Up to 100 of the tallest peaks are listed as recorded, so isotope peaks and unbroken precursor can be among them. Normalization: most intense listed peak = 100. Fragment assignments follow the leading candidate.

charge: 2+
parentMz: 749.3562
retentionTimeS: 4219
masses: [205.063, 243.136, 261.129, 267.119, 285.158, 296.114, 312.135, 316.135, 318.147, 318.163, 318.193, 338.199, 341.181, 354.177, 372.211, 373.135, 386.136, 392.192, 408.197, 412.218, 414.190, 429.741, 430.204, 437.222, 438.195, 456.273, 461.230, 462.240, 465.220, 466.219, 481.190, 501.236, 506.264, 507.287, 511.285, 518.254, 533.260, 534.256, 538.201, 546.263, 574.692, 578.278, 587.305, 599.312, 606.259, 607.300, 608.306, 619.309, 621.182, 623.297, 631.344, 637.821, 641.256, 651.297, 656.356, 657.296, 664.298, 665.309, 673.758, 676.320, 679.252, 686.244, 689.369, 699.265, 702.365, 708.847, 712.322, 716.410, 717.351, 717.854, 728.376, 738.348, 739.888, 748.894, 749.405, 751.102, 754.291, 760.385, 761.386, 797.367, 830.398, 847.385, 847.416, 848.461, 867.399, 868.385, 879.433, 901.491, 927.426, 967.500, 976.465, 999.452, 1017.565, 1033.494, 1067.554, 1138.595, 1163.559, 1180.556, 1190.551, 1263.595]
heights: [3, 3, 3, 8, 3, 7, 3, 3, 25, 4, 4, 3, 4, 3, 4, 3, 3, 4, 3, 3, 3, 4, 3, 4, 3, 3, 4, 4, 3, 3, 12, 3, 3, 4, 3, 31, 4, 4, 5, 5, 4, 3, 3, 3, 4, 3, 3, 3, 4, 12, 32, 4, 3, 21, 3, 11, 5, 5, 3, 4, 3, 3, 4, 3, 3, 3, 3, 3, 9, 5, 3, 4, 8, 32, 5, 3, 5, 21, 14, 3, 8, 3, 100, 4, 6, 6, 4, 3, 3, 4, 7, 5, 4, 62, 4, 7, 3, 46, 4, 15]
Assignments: 243.136 internal-EI, 261.129 internal-IM[Oxidation], 318.147 b3, 408.197 internal-IM[Oxidation]F, 437.222 a4, 461.230 y4, 465.220 b4, 481.190 internal-M[Oxidation]FW, 501.236 y5-NH3, 518.254 y5, 623.297 a5, 631.344 y6, 651.297 b5, 664.298 y11++, 712.322 y12-NH3++, 717.351 parent-CH4SO++, 717.854 parent-CH4SO++ isotope, 760.385 y7, 761.386 y7 isotope, 830.398 y8-NH3, 847.416 y8, 1033.494 y9, 1163.559 y10-NH3, 1180.556 y10, 1263.595 y11-CH4SO
Peptide matches:
1. GIM[Oxidation]FWSEIGNEAK (99%)
Elemental formula: C67H100N16O21S
Theoretical neutral mass: 1496.6970 Da
Error: +0.6 ppm
Bonds covered: 8 of 12
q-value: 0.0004
Observed mass: 1496.698 Da

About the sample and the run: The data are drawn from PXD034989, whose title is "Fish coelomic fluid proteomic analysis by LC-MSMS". Whole fluids stacked on NuPAGE gel and in-gel trypsin digested; HPLC fractions digested in solution. nanoLC on Aurora C18 column with 120 min (fluids) or 40 min (fractions) gradient, timsTOF Pro PASEF DDA. Proteolytic enzyme: trypsin. Spectra from timsTOF Pro.